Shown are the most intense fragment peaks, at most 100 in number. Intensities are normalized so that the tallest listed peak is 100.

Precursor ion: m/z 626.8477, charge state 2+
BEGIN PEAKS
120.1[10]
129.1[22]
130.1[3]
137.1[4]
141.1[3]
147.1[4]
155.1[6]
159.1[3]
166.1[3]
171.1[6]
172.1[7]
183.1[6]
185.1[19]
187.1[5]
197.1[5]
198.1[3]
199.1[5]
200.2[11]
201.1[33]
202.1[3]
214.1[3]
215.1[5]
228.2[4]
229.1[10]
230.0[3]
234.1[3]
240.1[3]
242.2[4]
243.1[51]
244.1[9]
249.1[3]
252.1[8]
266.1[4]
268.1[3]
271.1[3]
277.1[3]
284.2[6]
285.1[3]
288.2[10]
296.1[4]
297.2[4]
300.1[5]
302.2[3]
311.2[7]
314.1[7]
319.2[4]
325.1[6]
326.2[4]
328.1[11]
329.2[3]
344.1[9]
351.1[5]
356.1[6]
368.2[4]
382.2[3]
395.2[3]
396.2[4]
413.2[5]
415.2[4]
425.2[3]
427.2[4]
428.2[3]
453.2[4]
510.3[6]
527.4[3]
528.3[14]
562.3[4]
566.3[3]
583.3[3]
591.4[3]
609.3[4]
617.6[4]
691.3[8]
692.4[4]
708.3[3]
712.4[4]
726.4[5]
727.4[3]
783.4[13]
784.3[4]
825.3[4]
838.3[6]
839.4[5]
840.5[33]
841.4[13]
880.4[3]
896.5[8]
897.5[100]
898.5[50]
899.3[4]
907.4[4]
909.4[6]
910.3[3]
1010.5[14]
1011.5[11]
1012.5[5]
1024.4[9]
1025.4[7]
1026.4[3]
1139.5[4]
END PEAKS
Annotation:
y1+ +R[Label:13C(6)15N(4)]: 185.1
y2+ +E: 314.1
y3+ +I: 427.2
y4+ +T: 528.3
y6+ +VV: 726.4
y7+ +G: 783.4
y8+ +G: 840.5
y9+ +G: 897.5
y10+ +L: 1010.5
b2+ +AG: 129.1
b3+ +N: 243.1
b4+ +L: 356.1
b5+ +G: 413.2
b7+ +GG: 527.4
y2-H2O+: 296.1
y9-NH3+: 880.4
b5-H2O+: 395.2
b5-NH3+: 396.2
b6-NH3+: 453.2
b9-NH3+: 708.3
a3+: 215.1
a4+: 328.1
y6+ isotope: 727.4
y7+ isotope: 784.3
y8+ isotope: 841.4
y9+ isotope: 898.5
Proposed sequence: AGNLGGGVVTIER[Label:13C(6)15N(4)] (99%)
Modified residues: a heavy SILAC label on R13; Theoretical neutral mass: 1251.6811 Da; Error: -0.2 ppm; Protein: Large ribosomal subunit protein eL22 (RPL22, P35268); Residues: 53-65; Taxon: Homo sapiens; Observed mass: 1251.681 Da; Residues the ladder does not order: A1-G2

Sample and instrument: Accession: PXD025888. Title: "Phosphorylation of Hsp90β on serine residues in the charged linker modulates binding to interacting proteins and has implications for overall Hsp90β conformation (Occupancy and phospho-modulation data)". Sampled organism(s): Homo sapiens. Measured on Orbitrap Fusion. Expect fragment mass errors of up to 0.5 m/z.